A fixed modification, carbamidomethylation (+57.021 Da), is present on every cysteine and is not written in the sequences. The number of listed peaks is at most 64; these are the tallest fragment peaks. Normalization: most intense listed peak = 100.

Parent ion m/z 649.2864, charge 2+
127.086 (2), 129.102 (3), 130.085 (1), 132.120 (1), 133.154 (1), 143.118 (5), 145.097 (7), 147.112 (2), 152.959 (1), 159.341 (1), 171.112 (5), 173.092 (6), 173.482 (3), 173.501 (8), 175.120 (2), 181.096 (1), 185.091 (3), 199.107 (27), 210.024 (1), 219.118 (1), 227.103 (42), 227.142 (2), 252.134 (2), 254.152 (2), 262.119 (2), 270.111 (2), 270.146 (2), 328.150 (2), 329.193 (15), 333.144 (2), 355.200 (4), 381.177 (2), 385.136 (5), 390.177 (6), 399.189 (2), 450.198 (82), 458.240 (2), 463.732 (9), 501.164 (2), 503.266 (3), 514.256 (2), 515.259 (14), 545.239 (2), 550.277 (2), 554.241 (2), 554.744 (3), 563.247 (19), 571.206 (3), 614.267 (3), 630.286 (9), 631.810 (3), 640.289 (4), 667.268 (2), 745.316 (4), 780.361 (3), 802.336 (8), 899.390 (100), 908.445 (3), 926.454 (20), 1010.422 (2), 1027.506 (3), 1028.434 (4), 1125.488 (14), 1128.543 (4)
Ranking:
1. ATPEPGDDGEPGR | secure, 99%
Molecular formula: C52H80N16O23; Calculated mass: 1296.5582 Da; Mass error: +0.0 ppm; Explained intensity: 77%; Cleavages seen: 10 of 12; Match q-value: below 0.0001; Order not fixed by the main ion series: A1-T2, P11-G12
Peaks accounted for:
a2 145.097
int. TP-28 171.112
b2 173.092
y1 175.120
int. TP-18 181.096
int. TP 199.107
int. PE 227.103
b3-18 252.134
int. PGD 270.111
b3 270.146
int. TPE 328.150
y3 329.193
b4-18 381.177
int. PGDD 385.136
b4 399.189
y9^2+ 450.198
y4 458.240
y5 515.259
y11-18^2+ 554.241
y11^2+ 563.247
y6 630.286
prec-18^2+ 640.289
y7 745.316
y8 802.336
y9 899.390
y10-18 1010.422
y10 1028.434
y11 1125.488

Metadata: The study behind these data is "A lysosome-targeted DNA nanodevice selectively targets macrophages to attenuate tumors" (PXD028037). Derived from Mus musculus. Digestion: trypsin. For these measurements the instrument was Orbitrap Fusion Lumos and fragmentation was done by HCD.